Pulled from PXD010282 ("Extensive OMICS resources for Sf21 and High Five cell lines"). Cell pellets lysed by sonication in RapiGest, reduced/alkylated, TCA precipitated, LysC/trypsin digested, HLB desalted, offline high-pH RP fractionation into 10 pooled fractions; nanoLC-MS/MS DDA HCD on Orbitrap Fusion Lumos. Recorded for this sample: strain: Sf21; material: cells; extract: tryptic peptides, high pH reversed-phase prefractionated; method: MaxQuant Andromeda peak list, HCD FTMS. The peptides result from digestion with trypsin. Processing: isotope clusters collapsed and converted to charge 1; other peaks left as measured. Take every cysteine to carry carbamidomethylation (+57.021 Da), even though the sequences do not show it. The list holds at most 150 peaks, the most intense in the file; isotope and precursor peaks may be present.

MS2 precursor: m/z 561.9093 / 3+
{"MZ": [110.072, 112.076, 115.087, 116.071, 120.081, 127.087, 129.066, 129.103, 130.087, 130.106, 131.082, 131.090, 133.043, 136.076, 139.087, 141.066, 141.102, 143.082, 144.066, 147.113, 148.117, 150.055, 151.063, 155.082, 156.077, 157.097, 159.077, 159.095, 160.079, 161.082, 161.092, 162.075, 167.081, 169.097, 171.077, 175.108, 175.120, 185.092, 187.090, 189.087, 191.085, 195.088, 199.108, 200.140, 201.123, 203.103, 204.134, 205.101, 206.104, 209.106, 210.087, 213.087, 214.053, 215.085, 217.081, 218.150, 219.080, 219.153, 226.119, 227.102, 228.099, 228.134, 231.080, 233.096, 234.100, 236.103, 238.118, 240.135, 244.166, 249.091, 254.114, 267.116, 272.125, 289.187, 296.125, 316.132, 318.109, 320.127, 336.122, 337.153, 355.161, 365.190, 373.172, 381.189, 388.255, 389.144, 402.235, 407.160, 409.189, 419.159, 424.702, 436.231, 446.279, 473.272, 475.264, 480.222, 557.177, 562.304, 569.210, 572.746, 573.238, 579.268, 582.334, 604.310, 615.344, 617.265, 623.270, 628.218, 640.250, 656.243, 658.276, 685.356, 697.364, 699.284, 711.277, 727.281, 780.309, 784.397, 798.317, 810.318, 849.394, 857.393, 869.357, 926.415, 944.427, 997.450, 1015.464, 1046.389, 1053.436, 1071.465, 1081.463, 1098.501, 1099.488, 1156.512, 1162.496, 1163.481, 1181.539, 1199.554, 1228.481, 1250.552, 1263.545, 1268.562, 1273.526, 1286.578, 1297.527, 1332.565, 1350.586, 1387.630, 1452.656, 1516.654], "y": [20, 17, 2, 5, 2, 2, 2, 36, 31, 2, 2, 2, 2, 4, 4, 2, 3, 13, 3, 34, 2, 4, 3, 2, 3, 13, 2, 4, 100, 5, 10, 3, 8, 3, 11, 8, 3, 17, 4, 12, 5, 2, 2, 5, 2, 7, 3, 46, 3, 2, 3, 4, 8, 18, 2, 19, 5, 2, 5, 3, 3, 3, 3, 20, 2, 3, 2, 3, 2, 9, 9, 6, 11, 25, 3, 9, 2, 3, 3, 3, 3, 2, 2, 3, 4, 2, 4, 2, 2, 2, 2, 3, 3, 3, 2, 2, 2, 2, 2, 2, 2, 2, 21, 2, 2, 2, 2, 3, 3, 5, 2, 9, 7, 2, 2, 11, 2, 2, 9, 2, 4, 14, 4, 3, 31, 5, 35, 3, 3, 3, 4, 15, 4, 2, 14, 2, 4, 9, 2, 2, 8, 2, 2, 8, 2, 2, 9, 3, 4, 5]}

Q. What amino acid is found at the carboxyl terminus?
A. The residue is lysine (K).

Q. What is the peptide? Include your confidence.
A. {"MTTSTM(ox)ASCDHGVAAK": "99%"}

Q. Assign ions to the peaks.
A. imm(H) (110.072), internal AA-CO (115.087), y(1)-H2O (129.103), y(1)-NH3 (130.087), y(1)-H2O 13C (130.106), internal AS-CO (131.082), y(1)-NH3 13C (131.090), imm(C(cam)) (133.043), internal AS-H2O (141.066), internal AA (143.082), y(1) (147.113), y(1) 13C (148.117), internal GV (157.097), internal AS (159.077), internal TS-CO (161.092), internal TS-H2O (171.077), internal TT-CO (175.108), internal TT-H2O (185.092), internal TS (189.087), internal M(ox)A-CO (191.085), internal HG (195.088), y(2)-H2O (200.140), y(2)-NH3 (201.123), internal TT (203.103), a(2) (205.101), a(2) 13C (206.104), b(2)-H2O (215.085), y(2) (218.150), internal M(ox)A (219.080), y(2) 13C (219.153), internal GVA (228.134), internal TM(ox)-H2O (231.080), b(2) (233.096), b(2) 13C (234.100), internal TM(ox) (249.091), y(3) (289.187), b(3)-H2O (316.132), internal STM(ox)-H2O (318.109), internal TM(ox)A (320.127), internal STM(ox) (336.122), y(4) (388.255), internal STM(ox)A (407.160), y(11)-H2O 2+ (572.746), y(11)-NH3 2+ (573.238), y(6) (582.334), y(12)-H2O 2+ (623.270), y(7) (697.364), y(8) (857.393), y(9)-H2O (926.415), y(9) (944.427), y(10)-H2O (997.450), y(10) (1015.464), y(11)-CH4SO (1098.501), y(11) (1162.496), y(12)-CH4SO (1199.554), y(12) (1263.545), y(13)-CH4SO (1286.578), y(13)-H2O (1332.565), y(13) (1350.586), y(14)-CH4SO (1387.630)

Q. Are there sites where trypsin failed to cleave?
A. None present.

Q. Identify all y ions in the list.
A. y1, y2, y3, y4, y6, y7, y8, y9, y10, y11, y12 and y13.

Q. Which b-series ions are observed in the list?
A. b2.